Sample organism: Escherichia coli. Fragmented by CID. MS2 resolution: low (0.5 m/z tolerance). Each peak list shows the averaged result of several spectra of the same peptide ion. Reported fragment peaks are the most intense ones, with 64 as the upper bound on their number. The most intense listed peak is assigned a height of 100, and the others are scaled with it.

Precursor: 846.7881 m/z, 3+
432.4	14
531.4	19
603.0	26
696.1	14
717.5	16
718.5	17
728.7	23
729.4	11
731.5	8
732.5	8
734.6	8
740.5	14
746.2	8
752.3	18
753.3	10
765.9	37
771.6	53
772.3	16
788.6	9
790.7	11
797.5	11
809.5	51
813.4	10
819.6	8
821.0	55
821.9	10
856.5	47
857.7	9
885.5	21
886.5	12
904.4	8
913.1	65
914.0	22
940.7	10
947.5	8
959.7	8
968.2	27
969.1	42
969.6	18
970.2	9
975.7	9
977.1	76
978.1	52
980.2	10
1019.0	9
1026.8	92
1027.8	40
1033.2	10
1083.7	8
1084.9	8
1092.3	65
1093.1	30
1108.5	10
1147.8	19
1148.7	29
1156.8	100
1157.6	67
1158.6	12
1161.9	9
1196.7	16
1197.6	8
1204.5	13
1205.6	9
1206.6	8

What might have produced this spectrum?
LLEMVQLAHLADRYPAQLSGGQK
Probability: 99%

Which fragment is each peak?
603.0 y11++ | 696.1 y13++ | 717.5 y7 | 728.7 y20+++ | 746.2 b13++ | 752.3 y14++ | 771.6 y21+++ | 788.6 y8 | 809.5 b7-H2O or y22+++ | 821.0 y15++ | 856.5 y16++ | 885.5 y9 | 886.5 y9 M+1 | 913.1 y17++ | 975.7 b17++ | 977.1 y18++ | 1026.8 y19++ | 1092.3 y20++ | 1148.7 b10 | 1156.8 y21++ | 1196.7 b22++

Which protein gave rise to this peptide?
Sulfate/thiosulfate import ATP-binding protein CysA (cysA, P16676), residues 120 to 142.